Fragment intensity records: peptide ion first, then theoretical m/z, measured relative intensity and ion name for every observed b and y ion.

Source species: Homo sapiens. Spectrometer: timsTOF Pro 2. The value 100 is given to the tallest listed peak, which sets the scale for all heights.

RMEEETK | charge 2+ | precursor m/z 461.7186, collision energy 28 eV
{248.160, 84} "y2"
{377.203, 30} "y3"
{417.191, 68} "b3"
{546.234, 94} "b4"
{635.288, 46} "y5"
{675.277, 100} "b5"
{766.329, 55} "y6"
{776.324, 41} "b6"

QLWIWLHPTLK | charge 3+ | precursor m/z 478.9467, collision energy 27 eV
{260.197, 29} "y2"
{361.245, 10} "y3"
{447.763, 9} "y7++"
{458.297, 100} "y4"
{504.305, 31} "y8++"
{541.313, 26} "b4"
{595.356, 22} "y5"
{597.345, 51} "y9++"
{708.440, 17} "y6"
{894.520, 54} "y7"

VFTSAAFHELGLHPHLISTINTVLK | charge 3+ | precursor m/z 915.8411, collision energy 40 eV
{260.197, 48} "y2"
{359.265, 36} "y3"
{506.261, 16} "b5"
{574.356, 16} "y5"
{577.298, 48} "b6"
{619.877, 84} "y11++"
{668.403, 100} "y12++"
{687.440, 43} "y6"
{724.366, 14} "b7"
{736.933, 85} "y13++"
{788.488, 14} "y7"
{822.918, 14} "b15++"
{861.425, 19} "b8"
{875.520, 99} "y8"
{878.528, 35} "y16++"
{879.460, 65} "b16++"
{936.002, 42} "b17++"
{943.049, 59} "y17++"
{988.604, 32} "y9"
{1011.578, 51} "y18++"
{1030.042, 83} "b19++"
{1085.113, 41} "y19++"
{1101.688, 59} "y10"
{1143.605, 38} "b21++"
{1199.666, 39} "y22++"
{1238.747, 14} "y11"

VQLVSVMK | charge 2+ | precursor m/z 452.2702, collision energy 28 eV
{228.134, 16} "b2"
{278.153, 23} "y2"
{341.218, 15} "b3"
{377.222, 16} "y3"
{440.287, 21} "b4"
{464.254, 100} "y4"
{527.319, 7} "b5"
{563.322, 48} "y5"
{676.406, 95} "y6"
{804.465, 21} "y7"

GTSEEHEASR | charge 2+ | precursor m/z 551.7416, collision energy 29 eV
{333.188, 52} "y3"
{462.231, 100} "y4"
{599.290, 73} "y5"
{728.332, 53} "y6"
{857.375, 77} "y7"

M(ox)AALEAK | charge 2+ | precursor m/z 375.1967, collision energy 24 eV
{218.150, 66} "y2"
{219.080, 27} "b2"
{290.117, 49} "b3"
{347.193, 75} "y3"
{403.201, 43} "b4"
{460.277, 59} "y4"
{531.314, 100} "y5"
{602.351, 55} "y6"
{603.281, 29} "b6"

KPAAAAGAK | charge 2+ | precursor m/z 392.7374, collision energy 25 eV
{218.150, 34} "y2"
{226.155, 13} "b2"
{275.171, 10} "y3"
{297.192, 17} "b3"
{346.208, 22} "y4"
{368.229, 7} "b4"
{417.246, 34} "y5"
{439.266, 9} "b5"
{488.283, 15} "y6"
{510.303, 11} "b6"
{559.320, 42} "y7"
{567.325, 18} "b7"
{638.362, 36} "b8"
{656.373, 100} "y8"

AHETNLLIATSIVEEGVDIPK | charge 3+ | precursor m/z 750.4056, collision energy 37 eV
{244.166, 69} "y2"
{357.250, 69} "y3"
{446.748, 77} "b8++"
{472.277, 31} "y4"
{482.267, 71} "b9++"
{493.264, 73} "y9++"
{553.237, 39} "b5"
{571.345, 61} "y5"
{628.366, 14} "y6"
{643.846, 58} "y12++"
{666.321, 31} "b6"
{757.409, 19} "y7"
{779.405, 44} "b7"
{886.452, 100} "y8"
{892.489, 68} "b8"
{963.526, 14} "b9"
{985.520, 32} "y9"
{1064.573, 35} "b10"
{1098.604, 35} "y10"
{1185.636, 48} "y11"